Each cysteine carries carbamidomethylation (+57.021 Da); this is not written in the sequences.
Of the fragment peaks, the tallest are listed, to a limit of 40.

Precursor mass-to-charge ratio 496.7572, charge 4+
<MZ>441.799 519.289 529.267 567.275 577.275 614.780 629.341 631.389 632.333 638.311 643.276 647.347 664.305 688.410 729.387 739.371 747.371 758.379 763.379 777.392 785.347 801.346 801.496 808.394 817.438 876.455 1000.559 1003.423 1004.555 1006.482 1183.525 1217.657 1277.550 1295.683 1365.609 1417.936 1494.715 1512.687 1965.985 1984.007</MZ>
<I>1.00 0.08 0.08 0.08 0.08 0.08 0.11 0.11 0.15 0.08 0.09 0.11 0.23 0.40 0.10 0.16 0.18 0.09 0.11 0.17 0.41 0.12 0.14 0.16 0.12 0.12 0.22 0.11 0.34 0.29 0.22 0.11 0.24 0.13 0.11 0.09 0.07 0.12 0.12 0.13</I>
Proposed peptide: THDKEGVSEAELGGTGLKR, probability 60%; other, probability 40%
Measured neutral mass: 1983.000 Da
Fragment annotation:
631.389  y6+
688.410  y7+
801.496  y8+
1183.525  b11+
1217.657  y12+
1984.007  prec+

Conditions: The sample material stems from Mus musculus. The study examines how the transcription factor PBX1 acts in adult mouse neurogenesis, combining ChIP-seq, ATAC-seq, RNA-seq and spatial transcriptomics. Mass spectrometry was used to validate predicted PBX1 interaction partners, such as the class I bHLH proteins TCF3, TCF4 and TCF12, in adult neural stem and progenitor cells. The peptides come from proteins digested with trypsin. Acquisition instrument: timsTOF Pro 2. Where isotope peaks gave a fragment's charge, it was converted to its singly charged m/z.